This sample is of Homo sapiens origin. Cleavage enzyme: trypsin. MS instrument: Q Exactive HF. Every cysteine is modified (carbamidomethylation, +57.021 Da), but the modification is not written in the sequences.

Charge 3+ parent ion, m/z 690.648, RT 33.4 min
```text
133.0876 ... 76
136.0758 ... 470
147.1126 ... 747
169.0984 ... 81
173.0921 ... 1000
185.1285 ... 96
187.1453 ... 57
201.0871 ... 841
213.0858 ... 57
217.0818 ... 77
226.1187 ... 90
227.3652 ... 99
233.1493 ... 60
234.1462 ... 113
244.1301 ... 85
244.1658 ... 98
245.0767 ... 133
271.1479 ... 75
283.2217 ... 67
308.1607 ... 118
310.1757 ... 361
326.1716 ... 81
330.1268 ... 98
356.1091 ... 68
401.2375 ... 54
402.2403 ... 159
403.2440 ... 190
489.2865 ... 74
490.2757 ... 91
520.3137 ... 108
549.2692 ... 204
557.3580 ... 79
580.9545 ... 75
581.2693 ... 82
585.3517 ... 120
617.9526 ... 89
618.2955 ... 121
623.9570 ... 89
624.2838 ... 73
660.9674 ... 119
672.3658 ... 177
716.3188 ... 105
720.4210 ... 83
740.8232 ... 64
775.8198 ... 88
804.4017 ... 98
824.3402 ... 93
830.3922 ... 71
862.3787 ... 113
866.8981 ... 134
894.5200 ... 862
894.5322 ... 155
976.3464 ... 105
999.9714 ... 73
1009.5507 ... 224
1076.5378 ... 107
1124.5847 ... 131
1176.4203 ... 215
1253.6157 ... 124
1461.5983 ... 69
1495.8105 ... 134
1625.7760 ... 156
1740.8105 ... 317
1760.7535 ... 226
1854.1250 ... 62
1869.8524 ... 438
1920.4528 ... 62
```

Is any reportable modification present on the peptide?
None to report.

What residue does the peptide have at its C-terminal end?
K, that is, lysine.

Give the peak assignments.
a2 (173.09); y7 (894.52); b2 (201.09); y1 (147.11); Imm-Y (136.08); y15 (1869.85); y2 (310.18); y14 (1740.81); b15 (1760.75); y8 (1009.55); b10 (1176.42); y13 (1625.78); int(ED) (245.08); y9 (1124.58); y10 (1253.62); y4 (520.31); b3 (330.13); b14^2+ (824.34); y15^3+ (623.96); b13^2+ (775.82); int(DK) (244.13); int(AP) (169.10); int(ED-CO) (217.08)

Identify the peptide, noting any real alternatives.
AEEDEDKEDDFRAPLYK
Probability correct: 99%